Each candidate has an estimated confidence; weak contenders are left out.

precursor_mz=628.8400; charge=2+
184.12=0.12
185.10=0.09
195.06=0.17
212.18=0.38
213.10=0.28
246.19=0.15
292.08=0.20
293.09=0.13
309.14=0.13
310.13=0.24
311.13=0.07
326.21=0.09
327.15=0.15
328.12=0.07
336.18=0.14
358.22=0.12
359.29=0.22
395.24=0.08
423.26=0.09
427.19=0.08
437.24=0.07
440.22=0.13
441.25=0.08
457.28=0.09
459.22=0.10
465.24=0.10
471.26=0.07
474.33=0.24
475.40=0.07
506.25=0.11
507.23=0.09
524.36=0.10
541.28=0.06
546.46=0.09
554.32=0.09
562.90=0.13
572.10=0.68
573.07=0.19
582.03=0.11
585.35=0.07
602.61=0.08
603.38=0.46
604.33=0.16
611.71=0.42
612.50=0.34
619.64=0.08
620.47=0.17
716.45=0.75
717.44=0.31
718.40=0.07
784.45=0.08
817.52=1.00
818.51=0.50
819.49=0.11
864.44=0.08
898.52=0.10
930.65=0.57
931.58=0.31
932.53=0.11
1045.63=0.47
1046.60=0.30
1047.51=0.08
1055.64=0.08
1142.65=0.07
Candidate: NPDLTIEDLVK, 99%
Formula: C55H93N13O20
Precursor error: -0.4 ppm
Matched intensity: 65%
Cleavages seen: 9 of 10
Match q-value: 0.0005
Precursor neutral mass: 1255.665 Da
Order not shown by the fragments: V10-K11
Explained peaks:
184.12=0.12 a2
185.10=0.09 n/a
195.06=0.17 b2-NH3
212.18=0.38 b2
213.10=0.28 n/a
246.19=0.15 y2
292.08=0.20 n/a
293.09=0.13 n/a
309.14=0.13 b3-H2O
310.13=0.24 b3-NH3
311.13=0.07 n/a
326.21=0.09 n/a
327.15=0.15 b3
328.12=0.07 n/a
336.18=0.14 n/a
358.22=0.12 n/a
359.29=0.22 y3
395.24=0.08 n/a
423.26=0.09 b4-NH3
427.19=0.08 n/a
437.24=0.07 n/a
440.22=0.13 b4
441.25=0.08 n/a
457.28=0.09 y4-NH3
459.22=0.10 n/a
465.24=0.10 n/a
471.26=0.07 n/a
474.33=0.24 y4
475.40=0.07 y4+i
506.25=0.11 n/a
507.23=0.09 n/a
524.36=0.10 b5-NH3
541.28=0.06 b5
546.46=0.09 n/a
554.32=0.09 n/a
562.90=0.13 n/a
572.10=0.68 y10(2+)
573.07=0.19 n/a
582.03=0.11 n/a
585.35=0.07 y5-H2O
602.61=0.08 n/a
603.38=0.46 y5
604.33=0.16 y5+i
611.71=0.42 n/a
612.50=0.34 n/a
619.64=0.08 n/a
620.47=0.17 n/a
716.45=0.75 y6
717.44=0.31 y6+i
718.40=0.07 n/a
784.45=0.08 n/a
817.52=1.00 y7
818.51=0.50 y7+i
819.49=0.11 n/a
864.44=0.08 n/a
898.52=0.10 b8
930.65=0.57 y8
931.58=0.31 y8+i
932.53=0.11 n/a
1045.63=0.47 y9
1046.60=0.30 y9+i
1047.51=0.08 n/a
1055.64=0.08 n/a
1142.65=0.07 y10

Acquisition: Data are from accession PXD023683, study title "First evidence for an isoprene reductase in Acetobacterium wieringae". The sample: organism: enrichment culture (Acetobacterium wieringae and Comamonas sp.); material: cells; medium: H2/bicarbonate minimal medium; treatment: isoprene; time: 10 days. Proteolysis was carried out with trypsin. Recorded with HCD fragmentation (instrument: Orbitrap Fusion Lumos). Fragment m/z values are accurate only to about 0.5.